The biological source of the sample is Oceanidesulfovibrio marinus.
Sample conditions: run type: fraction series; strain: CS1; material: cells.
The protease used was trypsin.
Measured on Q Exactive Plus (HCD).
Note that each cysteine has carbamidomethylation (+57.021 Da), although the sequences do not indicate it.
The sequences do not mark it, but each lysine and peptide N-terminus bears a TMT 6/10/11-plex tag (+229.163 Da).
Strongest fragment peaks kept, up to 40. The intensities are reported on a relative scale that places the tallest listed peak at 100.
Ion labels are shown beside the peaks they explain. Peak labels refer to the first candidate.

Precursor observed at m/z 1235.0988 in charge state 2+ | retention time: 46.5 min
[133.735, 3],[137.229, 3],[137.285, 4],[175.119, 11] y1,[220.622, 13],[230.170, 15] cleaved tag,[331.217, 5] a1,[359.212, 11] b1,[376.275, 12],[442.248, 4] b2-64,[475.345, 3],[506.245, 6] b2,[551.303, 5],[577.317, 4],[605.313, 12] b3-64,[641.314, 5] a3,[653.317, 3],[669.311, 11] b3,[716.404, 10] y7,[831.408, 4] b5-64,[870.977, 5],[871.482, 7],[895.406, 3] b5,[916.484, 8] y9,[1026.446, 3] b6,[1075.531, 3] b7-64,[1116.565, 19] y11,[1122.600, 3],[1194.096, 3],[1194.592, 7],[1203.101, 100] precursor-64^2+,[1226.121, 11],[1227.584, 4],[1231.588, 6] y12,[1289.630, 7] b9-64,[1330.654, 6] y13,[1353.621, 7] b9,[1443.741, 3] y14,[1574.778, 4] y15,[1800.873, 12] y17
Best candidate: EM(ox)YPEMIVDAEAEGATQALR, 99%
Calculated monoisotopic mass: 2468.1766 Da
Precursor error: +2.6 ppm
Intensity explained: 75%
Bonds covered: 11 of 19
Protein: Rubrerythrin family protein (DQK91_17010, A0A6P1ZDZ5)
Position in protein: 82-101
Taxon: Oceanidesulfovibrio marinus
Order not shown by the fragments: P4-E5, A10-E11, A12-E13, G14-L19